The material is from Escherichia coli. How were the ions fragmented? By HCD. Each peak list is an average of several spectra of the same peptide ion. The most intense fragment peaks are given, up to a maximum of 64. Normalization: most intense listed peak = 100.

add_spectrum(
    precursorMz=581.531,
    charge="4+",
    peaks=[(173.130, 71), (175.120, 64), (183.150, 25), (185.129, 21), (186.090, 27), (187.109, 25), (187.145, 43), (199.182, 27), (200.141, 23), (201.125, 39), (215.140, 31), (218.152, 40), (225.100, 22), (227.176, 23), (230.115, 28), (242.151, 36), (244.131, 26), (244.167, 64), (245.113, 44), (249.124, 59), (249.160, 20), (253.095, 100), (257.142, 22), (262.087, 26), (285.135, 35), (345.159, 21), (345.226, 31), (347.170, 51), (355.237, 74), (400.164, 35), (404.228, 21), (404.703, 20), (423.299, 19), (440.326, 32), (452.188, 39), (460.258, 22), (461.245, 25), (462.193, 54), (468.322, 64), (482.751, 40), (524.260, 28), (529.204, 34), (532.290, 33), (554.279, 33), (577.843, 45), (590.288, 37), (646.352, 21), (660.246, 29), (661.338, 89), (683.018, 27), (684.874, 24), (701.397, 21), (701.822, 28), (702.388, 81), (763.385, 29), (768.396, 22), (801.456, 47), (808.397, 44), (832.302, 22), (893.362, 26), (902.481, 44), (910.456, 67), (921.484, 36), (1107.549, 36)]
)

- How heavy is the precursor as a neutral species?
  By the relation M = (m/z − 1.00728) × 4, M is 2322.095 Da.

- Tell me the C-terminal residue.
  Arginine (R).

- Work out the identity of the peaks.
  175.12 = y1 +R, 347.17 = y3 +GD, 462.19 = y4 +D, 590.29 = y5 +K, 661.34 = y6 +A, 808.40 = y7 +F, 404.70 = y7++, 921.48 = y8 +L, 461.25 = y8++, 1107.55 = y10 +AD, 554.28 = y10++, 768.40 = y14++, 285.14 = b2 +HF, 400.16 = b3 +D, 529.20 = b4 +E, 660.25 = b5 +M, 452.19 = b7++ +KD, 701.82 = b12++, 257.14 = a2

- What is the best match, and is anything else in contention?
  HFDEMKDVTIADLFAKDGDR, 0.99

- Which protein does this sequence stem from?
  Glucose-6-phosphate isomerase (pgi, P0A6T1), residues 18 to 37.